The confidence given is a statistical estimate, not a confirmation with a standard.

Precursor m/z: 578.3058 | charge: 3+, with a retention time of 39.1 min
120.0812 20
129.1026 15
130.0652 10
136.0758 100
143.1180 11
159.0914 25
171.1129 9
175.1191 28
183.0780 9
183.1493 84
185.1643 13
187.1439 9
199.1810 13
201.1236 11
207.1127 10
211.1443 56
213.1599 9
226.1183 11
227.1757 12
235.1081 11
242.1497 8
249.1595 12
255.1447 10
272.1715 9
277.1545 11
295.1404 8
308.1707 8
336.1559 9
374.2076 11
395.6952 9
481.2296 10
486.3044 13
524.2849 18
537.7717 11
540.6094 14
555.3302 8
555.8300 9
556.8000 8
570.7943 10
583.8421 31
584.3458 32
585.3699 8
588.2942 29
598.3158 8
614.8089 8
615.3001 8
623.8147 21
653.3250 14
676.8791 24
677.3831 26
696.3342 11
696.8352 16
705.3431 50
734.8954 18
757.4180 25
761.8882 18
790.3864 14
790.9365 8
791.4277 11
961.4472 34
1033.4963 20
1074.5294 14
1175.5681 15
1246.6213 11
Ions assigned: y1 175.12 | y4 524.28 | y5 653.33 | y6 790.39 | y6²⁺ 395.70 | y8 961.45 | y8²⁺ 481.23 | y9 1074.53 | y9²⁺ 537.77 | y10 1175.57 | y10²⁺ 588.29 | y11 1246.62 | y11²⁺ 623.81 | y12²⁺ 705.34 | y13²⁺ 761.89 | y14³⁺ 540.61 | b2 211.14 | y11-H2O²⁺ 614.81 | y11-NH3²⁺ 615.30 | y12-H2O²⁺ 696.33 | y12-NH3²⁺ 696.84 | a2 183.15 | internal LG-CO 143.12 | internal LG 171.11 | internal YA-CO 207.11 | internal YA 235.11 | internal LY-CO 249.16 | internal LY 277.15 | internal YAT 336.16 | internal PLY 374.21 | immonium F 120.08 | immonium Y 136.08
Top hit: IPLYATLGNHETFTR [almost certain, 99%]
Chemical formula: C79H121N21O23
Precursor error: +0.7 ppm
Matched intensity: 61%
Backbone bonds with an ion: 11 of 14
Order taken from the database: G8-N9, T12-T14

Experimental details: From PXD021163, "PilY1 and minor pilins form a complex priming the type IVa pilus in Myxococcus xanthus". The biological material was derived from Myxococcus xanthus DK 1622. Sample conditions: strain: DK1622 derivative. Proteins were proteolysed with trypsin. For these measurements the instrument was Q Exactive.